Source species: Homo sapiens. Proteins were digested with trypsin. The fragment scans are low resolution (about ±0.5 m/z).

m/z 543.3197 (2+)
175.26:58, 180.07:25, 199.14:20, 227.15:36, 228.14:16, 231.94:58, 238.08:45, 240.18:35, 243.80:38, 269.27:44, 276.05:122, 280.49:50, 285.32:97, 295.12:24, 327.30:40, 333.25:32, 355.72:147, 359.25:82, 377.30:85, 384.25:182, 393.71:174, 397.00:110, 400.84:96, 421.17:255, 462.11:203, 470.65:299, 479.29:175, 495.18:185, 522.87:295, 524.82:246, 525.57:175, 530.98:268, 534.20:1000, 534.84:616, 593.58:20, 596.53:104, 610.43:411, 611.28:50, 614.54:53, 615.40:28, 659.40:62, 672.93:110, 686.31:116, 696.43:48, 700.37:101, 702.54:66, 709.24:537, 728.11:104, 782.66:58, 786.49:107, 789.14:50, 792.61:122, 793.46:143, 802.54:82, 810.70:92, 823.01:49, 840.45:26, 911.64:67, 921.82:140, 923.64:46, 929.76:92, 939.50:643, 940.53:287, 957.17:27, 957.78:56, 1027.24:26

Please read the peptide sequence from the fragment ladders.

For the precursor at m/z 543.3197 in charge state 2+, the neutral mass is 1084.625 Da.

y ladder, starting at 19.018 for water plus a proton, read from the C-terminus:
y2 276.05: +257.03 = a gap, perhaps A + W, or C(+57.02) + P, or E + K/Q, or R + T
y3 377.30: +101.25 = T
y? 702.54: +325.24 = an unassigned stretch
y? 929.76: +227.22 = a gap, perhaps A + R, or K/Q + V, or L/I + N
MH+ exceeds the last y ion by 155.87, corresponding to R

b ladder as read from the N-terminus, with a proton (1.007) as the base:
b2 285.32: +284.31 = a gap, perhaps F + H, or H + M(+15.99), or K/Q + R
b3 384.25: +98.93 = V
b5 610.43: +226.18 = a gap, perhaps E + P, or L/I + L/I
b6 709.24: +98.81 = V
b8 939.50: +230.26 = a gap, perhaps D + D, or E + T, or M + V
Subtracting water and the last b ion from MH+: 128.12 = K/Q

Across the two ladders, b 285.32 to the complement of y 929.76: 128.44 = K/Q
Across the two ladders, b 939.50 to the complement of y 276.05: 128.91 = E

So far the sequence reads R(K/Q)V(226.18 Da)VTE(K/Q), with masses in place of the unread parts.

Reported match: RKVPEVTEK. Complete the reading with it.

- PE: calculated 226.095, observed 226.18
Peptide mass: 1084.624 Da (calculated).

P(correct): 99%
What each peak is:
m/z 276.05: y2
m/z 285.32: b2
m/z 359.25: y3-H2O
m/z 377.30: y3
m/z 384.25: b3
m/z 534.20: parent-H2O^2+
m/z 610.43: b5
m/z 611.28: b5 isotope
m/z 702.54: y6
m/z 709.24: b6
m/z 793.46: b7-NH3
m/z 929.76: y8
m/z 939.50: b8
m/z 940.53: b8 isotope